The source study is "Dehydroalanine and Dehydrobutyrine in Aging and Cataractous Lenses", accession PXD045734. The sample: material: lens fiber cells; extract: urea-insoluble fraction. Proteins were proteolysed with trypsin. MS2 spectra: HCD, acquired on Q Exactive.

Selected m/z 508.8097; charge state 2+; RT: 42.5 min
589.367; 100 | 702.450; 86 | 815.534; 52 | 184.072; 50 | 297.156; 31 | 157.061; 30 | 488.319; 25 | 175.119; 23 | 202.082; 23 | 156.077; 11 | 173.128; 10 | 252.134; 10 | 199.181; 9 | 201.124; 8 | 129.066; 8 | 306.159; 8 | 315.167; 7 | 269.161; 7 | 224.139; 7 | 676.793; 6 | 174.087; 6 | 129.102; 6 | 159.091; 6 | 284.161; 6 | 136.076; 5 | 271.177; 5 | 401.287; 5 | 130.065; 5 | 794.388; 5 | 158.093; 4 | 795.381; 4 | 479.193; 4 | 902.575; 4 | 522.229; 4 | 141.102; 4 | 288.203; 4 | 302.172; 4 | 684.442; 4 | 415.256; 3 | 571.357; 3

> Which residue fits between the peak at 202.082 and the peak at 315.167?
The interval measures 113.085 and matches leucine or isoleucine (L/I), residue mass 113.084.

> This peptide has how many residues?
Peptide length = 9 residues.

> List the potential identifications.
{"[Carbamidomethyl]-GSLITSLLR": "highly likely, 85%", "none of these": "less likely, 15%"}

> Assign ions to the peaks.
175.119	y(1)
288.203	y(2)
401.287	y(3)
488.319	y(4)
589.367	y(5)
702.450	y(6)
815.534	y(7)
902.575	y(8)
202.082	b(2)
315.167	b(3)
158.093	y(1)-17
271.177	y(2)-17
571.357	y(5)-18
684.442	y(6)-18
184.072	b(2)-18
297.156	b(3)-18
174.087	a(2)
173.128	internal SL-28
201.124	internal SL
284.161	internal ITS-18
302.172	internal ITS
415.256	internal SLIT

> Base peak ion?
m/z 589.367 corresponds to y(5), i.e. the last 5 residues (TSLLR), charge 1+.

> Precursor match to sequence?
The calculated m/z is 508.8086, so the error is +2.2 ppm.

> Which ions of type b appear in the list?
b2 and b3.

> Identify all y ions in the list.
y1, y2, y3, y4, y5, y6, y7 and y8.